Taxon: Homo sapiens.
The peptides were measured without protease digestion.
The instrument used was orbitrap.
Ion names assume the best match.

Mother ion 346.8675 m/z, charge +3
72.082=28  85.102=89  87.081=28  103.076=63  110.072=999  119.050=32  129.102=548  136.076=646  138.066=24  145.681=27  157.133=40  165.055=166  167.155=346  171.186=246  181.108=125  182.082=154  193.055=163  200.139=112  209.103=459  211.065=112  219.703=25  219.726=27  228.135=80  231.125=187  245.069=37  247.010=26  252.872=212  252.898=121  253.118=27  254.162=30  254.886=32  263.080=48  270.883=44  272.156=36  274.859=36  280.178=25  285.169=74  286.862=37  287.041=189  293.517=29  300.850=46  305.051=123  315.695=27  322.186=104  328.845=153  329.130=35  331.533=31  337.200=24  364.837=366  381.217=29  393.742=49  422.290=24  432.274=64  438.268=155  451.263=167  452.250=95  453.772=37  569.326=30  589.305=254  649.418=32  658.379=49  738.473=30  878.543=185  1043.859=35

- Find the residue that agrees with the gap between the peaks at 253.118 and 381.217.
  They sit 128.099 apart, and that matches lysine (K) (residue mass 128.095).

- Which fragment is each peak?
  - 182.082: y(1)
- 253.118: y(2)
- 381.217: y(3)
- 452.250: y(4)
- 589.305: y(5)
- 451.263: y(8)^2+
- 209.103: b(2)
- 322.186: b(3)
- 658.379: b(6)
- 393.742: b(7)^2+
- 432.274: b(4)-H2O
- 569.326: b(5)-H2O
- 285.169: b(5)-H2O^2+
- 181.108: a(2)
- 200.139: internal AK
- 337.200: internal KHA
- 110.072: imm(H)
- 136.076: imm(Y)

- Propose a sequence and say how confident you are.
  HAIKHAKAY
Est. probability: 99%

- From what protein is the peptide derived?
  Zinc finger protein 362 (ZNF362, Q5T0B9), residues 363 to 371.

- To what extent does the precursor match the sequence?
  The calculated m/z is 346.8663, so the error is +3.5 ppm.

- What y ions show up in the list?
  y1, y2, y3, y4, y5 and y8.